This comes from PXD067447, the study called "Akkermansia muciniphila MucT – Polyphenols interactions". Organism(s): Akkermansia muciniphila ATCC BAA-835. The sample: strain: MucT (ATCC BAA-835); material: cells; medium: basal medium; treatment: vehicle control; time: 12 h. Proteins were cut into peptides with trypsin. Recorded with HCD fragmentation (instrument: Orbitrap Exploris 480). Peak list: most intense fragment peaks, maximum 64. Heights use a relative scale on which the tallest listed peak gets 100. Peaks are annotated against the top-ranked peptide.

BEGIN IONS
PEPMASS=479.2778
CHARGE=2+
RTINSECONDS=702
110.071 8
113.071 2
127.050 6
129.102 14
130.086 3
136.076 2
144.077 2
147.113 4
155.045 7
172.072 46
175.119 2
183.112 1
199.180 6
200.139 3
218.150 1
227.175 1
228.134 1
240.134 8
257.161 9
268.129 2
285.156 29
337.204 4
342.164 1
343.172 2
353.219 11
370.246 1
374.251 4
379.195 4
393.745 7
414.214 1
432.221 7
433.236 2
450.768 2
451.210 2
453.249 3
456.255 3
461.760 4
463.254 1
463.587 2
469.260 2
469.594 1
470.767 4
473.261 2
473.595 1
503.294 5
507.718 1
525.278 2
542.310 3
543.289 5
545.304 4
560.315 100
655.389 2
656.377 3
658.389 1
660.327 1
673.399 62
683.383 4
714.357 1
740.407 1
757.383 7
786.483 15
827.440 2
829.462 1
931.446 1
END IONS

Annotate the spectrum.
* 129.102 = y1-H2O
* 130.086 = y1-NH3
* 144.077 = a2
* 147.113 = y1
* 155.045 = b2-NH3
* 172.072 = b2
* 199.180 = LI-CO internal
* 200.139 = y2-H2O
* 218.150 = y2
* 227.175 = LI internal
* 228.134 = NL internal
* 257.161 = a3
* 268.129 = b3-NH3
* 285.156 = b3
* 337.204 = y6++
* 343.172 = GER internal
* 374.251 = y3
* 393.745 = y7++
* 450.768 = y8++
* 456.255 = IGER internal
* 470.767 = p-NH3++
* 503.294 = y4
* 542.310 = y5-H2O
* 543.289 = y5-NH3
* 560.315 = y5
* 655.389 = y6-H2O
* 656.377 = y6-NH3
* 673.399 = y6
* 740.407 = b7
* 786.483 = y7

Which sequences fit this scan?
GNLIGERAK (high, 99%)